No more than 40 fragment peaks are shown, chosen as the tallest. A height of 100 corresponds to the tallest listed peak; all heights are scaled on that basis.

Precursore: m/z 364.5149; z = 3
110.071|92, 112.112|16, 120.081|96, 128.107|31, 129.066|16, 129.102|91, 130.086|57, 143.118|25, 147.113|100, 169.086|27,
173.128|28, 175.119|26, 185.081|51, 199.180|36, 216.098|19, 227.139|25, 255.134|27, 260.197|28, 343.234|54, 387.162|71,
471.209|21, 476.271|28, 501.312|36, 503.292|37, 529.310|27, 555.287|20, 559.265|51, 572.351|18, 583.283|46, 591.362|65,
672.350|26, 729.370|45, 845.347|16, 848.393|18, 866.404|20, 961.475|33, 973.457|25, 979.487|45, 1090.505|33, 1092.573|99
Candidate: TNFGIGHSMK 99%
Calculated mass: 1090.5230 Da | Error: -0.1 ppm | Cleavages seen: 5 of 9 | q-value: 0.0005 | Protein: Photosystem I P700 chlorophyll a apoprotein A2 (psaB, Q3C1H9) | Position in protein: 293-302 | Neutral mass: 1090.523 Da | Stretches of unproven order: T1-N2, G6-M9
Annotated peaks:
- 110.071: immonium H
- 120.081: immonium F
- 129.102: y1-18
- 130.086: y1-17
- 147.113: y1
- 216.098: b2
- 559.265: y5
- 672.350: y6
- 729.370: y7
- 973.457: y9-17

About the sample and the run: organism=Nicotiana benthamiana. Conditions of this sample: material: leaf nuclear fractions and isolated Cajal bodies; extract: fluorescence-activated sorted nuclei and particles, crosslink reversed; method: label-free, Orbitrap Exploris 480, top20 HCD; pooled peak list. Digestion protease: trypsin. Peaks come from MaxQuant's processed lists, in which most multiply charged fragments are given as 1+.